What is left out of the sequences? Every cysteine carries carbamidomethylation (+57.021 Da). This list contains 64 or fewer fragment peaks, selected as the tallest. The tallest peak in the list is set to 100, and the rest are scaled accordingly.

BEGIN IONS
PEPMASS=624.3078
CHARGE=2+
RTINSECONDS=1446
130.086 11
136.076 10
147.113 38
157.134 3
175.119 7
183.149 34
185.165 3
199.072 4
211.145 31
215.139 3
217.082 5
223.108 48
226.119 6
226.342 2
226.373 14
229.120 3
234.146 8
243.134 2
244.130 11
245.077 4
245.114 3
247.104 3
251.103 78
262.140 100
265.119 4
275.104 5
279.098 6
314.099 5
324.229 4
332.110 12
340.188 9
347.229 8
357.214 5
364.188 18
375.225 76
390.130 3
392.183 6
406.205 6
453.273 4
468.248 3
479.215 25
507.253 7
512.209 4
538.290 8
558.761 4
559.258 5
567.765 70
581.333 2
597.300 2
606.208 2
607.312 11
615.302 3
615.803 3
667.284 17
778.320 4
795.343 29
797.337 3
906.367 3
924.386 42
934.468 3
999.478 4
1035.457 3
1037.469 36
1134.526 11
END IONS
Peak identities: 175.119 -> y1, 406.205 -> y4, 507.253 -> y5, 667.284 -> y6, 795.343 -> y7, 924.386 -> y8, 1037.469 -> y9, 1134.526 -> y10, 567.765 -> y10^2+, 211.145 -> b2, 324.229 -> b3, 453.273 -> b4, 581.333 -> b5, 778.320 -> y7-NH3, 906.367 -> y8-H2O, 558.761 -> y10-H2O^2+, 183.149 -> a2, 615.302 -> p-H2O^2+, 340.188 -> internal PLE, 468.248 -> internal PLEQ, 559.258 -> y10-H2O^2+ iso1, 615.803 -> p-H2O^2+ iso1
ID: LPLEQCTGSSR
Posterior probability: 99%
Monoisotopic mass: 1246.5976 Da | Precursor mass error: +2.8 ppm | From protein: Cadherin EGF LAG seven-pass G-type receptor 2 (CELSR2, Q9HCU4) | Taxon: Homo sapiens | Measured neutral mass: 1246.601 Da | Stretches of unproven order: G8-S10

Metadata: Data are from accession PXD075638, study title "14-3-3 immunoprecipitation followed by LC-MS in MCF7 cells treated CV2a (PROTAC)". Biological source: Homo sapiens. Experimental condition: strain: MCF7; material: cells; extract: pan-14-3-3 immunoprecipitation. Proteins were digested with trypsin. Note that the data were acquired on Orbitrap Exploris 480 with HCD fragmentation.